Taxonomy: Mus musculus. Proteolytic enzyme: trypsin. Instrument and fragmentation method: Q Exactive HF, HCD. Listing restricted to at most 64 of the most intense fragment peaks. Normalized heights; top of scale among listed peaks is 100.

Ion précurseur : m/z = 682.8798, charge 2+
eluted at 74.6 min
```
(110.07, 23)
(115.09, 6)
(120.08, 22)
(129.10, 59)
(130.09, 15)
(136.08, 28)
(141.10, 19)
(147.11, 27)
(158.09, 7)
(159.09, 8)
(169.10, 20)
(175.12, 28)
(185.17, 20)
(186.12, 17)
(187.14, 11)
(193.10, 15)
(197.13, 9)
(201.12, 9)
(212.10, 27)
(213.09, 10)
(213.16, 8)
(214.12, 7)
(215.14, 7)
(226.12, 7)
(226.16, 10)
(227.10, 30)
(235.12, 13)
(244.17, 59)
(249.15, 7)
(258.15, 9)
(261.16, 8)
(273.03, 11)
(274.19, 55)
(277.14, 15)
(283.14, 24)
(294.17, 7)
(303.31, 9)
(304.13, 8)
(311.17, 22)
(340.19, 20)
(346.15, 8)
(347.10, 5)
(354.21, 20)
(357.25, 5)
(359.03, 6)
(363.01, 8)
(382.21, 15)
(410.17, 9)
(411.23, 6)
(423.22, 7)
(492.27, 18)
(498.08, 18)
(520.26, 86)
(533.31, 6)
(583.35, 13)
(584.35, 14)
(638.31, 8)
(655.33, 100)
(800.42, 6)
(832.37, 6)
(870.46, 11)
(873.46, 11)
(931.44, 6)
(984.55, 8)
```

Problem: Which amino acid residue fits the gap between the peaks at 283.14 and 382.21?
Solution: The spacing comes out at 99.07. That corresponds to valine (V), residue mass 99.07.

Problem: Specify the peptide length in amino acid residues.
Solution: It contains 13 residues.

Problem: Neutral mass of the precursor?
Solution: Computed: 1363.745 Da. Method: (m/z − 1.00728) × 2.

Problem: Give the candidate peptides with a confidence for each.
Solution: APNVLASEPEIPK, probability 99%

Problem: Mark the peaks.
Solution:
* 129.10 = y1-H2O
* 130.09 = y1-NH3
* 141.10 = a2
* 147.11 = y1
* 169.10 = b2
* 226.16 = y2-H2O
* 244.17 = y2
* 283.14 = b3
* 311.17 = internal PNV
* 340.19 = internal PEI
* 354.21 = a4
* 357.25 = y3
* 382.21 = b4
* 583.35 = y5
* 870.46 = y8

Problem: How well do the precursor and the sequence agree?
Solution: The m/z should be 682.8746 in theory, so the error is +7.6 ppm.

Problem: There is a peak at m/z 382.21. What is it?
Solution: m/z 382.21: b4, the first 4 residues (APNV), charge 1+.

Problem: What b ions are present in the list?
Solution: b2, b3 and b4.

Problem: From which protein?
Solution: Adenylate kinase 2, mitochondrial (Ak2, Q9WTP6), residues 2 to 14.